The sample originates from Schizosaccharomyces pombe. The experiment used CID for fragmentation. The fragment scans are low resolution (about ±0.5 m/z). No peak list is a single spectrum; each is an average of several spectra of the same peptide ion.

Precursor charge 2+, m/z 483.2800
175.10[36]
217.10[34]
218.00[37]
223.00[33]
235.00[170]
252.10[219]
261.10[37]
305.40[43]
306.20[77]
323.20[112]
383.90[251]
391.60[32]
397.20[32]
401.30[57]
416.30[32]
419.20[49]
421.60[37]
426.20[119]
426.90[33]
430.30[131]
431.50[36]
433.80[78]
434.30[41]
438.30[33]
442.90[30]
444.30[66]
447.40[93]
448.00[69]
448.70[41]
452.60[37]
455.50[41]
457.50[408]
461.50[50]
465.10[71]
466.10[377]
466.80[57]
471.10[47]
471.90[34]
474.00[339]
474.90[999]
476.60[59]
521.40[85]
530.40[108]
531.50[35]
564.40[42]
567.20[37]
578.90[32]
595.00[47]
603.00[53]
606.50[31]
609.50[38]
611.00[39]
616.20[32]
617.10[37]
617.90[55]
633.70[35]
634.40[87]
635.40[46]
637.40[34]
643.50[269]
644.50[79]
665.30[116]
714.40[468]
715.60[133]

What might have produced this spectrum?
NHAIELLR, 0.99

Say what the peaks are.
{"175.10": "y1", "401.30": "y3", "530.40": "y4", "643.50": "y5", "714.40": "y6", "426.20": "y7^2", "252.10": "b2", "323.20": "b3", "235.00": "b2-NH3", "306.20": "b3-NH3", "419.20": "b4-NH3", "474.00": "p-H2O^2", "531.50": "y4 iso1", "644.50": "y5 iso1", "715.60": "y6 iso1"}

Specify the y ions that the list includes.
y1, y3, y4, y5, y6 and y7.

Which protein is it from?
Uncharacterized Sel1-like repeat-containing protein C1B3.10c (SPAC1B3.10c, O13875), residues 88 to 95.